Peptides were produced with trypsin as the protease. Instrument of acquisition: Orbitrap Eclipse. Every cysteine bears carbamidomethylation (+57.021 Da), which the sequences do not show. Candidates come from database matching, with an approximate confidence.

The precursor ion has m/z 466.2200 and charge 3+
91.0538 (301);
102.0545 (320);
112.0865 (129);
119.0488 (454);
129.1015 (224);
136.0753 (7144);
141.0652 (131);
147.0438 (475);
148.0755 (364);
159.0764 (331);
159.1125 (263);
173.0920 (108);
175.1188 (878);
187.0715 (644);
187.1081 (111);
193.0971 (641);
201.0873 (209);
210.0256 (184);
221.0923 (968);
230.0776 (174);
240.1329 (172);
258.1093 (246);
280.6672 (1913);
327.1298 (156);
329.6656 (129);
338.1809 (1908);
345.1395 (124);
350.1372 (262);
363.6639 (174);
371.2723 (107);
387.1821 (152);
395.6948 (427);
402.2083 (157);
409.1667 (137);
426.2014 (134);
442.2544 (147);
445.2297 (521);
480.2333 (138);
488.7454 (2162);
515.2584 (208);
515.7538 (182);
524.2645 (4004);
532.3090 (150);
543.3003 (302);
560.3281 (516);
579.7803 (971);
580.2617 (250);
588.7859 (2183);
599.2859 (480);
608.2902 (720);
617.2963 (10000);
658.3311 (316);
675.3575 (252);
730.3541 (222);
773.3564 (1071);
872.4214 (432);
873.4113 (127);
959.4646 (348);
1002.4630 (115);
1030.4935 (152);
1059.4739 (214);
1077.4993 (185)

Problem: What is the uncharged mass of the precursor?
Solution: 1395.638 Da, found by subtracting 1.00728 from the m/z and multiplying the difference by 3.

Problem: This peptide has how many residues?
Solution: The peptide has 12 residues.

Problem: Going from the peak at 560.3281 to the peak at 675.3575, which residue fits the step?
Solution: The residue matching the gap of 115.0294 is aspartate (D), residue mass 115.0269.

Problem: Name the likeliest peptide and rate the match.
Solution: {"YGEASVDDTQRR": "99%"}

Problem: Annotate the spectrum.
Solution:
m/z 102.0545: imm(E)
m/z 112.0865: imm(R-NH3)
m/z 136.0753: imm(Y)
m/z 141.0652: int(AS-H2O)
m/z 159.0764: int(AS)
m/z 159.1125: int(SV-CO)
m/z 173.0920: int(EA-CO)
m/z 175.1188: y1
m/z 187.0715: int(GE)
m/z 187.1081: int(SV)
m/z 193.0971: a2
m/z 201.0873: int(EA)
m/z 221.0923: b2
m/z 258.1093: int(GEA)
m/z 280.6672: y4++
m/z 327.1298: int(DTQ-H2O)
m/z 329.6656: y5-NH3++
m/z 338.1809: y5++
m/z 345.1395: int(DTQ)
m/z 350.1372: b3
m/z 387.1821: y6-NH3++
m/z 395.6948: y6++
m/z 442.2544: y3-NH3
m/z 445.2297: y7++
m/z 480.2333: y8-NH3++
m/z 488.7454: y8++
m/z 515.2584: y9-H2O++
m/z 515.7538: y9-NH3++
m/z 524.2645: y9++
m/z 543.3003: y4-NH3
m/z 560.3281: y4
m/z 579.7803: y10-H2O++
m/z 588.7859: y10++
m/z 608.2902: y11-H2O++
m/z 617.2963: y11++
m/z 658.3311: y5-NH3
m/z 675.3575: y5
m/z 773.3564: y6-NH3
m/z 872.4214: y7-NH3
m/z 959.4646: y8-NH3
m/z 1030.4935: y9-NH3

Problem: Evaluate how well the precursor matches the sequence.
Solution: The m/z calculates to 466.2199, so the error is +0.2 ppm.

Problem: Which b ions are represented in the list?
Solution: b2 and b3.

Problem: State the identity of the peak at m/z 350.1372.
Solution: The peak at m/z 350.1372 belongs to b3, i.e. the first 3 residues (YGE), charge 1+.